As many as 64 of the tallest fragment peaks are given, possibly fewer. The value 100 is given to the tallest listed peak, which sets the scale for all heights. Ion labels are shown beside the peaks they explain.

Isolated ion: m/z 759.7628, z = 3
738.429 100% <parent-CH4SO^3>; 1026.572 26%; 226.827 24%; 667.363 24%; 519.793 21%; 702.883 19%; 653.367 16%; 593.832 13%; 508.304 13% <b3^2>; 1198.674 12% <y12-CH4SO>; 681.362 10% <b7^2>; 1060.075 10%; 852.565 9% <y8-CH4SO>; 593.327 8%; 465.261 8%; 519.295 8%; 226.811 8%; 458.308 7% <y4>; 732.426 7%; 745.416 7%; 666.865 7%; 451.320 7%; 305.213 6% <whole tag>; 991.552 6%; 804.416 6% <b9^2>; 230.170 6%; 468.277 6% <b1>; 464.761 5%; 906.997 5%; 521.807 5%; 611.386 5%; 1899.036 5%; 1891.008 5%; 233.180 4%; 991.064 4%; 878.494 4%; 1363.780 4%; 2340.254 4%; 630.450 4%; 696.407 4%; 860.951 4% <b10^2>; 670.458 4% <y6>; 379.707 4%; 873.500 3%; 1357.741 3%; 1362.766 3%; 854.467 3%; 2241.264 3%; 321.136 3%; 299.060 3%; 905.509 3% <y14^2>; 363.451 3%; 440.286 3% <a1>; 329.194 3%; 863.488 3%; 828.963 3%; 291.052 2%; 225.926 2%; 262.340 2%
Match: (tmtpro)-YK(tmtpro)DSGSDM(ox)VLVGLLR
Confidence: probable, 90%
Mods: a TMTpro tag on the N-terminus, a TMTpro tag on K2 and oxidation on M8 | Molecular formula: C88[13C]14H171N21[15N]4O30S | Precursor error: -1.3 ppm | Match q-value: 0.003 | Order not shown by the fragments: K2-D3, S4-D7, M8-V9, G12-R15

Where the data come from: The peptides result from digestion with trypsin. Mass spectrometer: Orbitrap Fusion Lumos.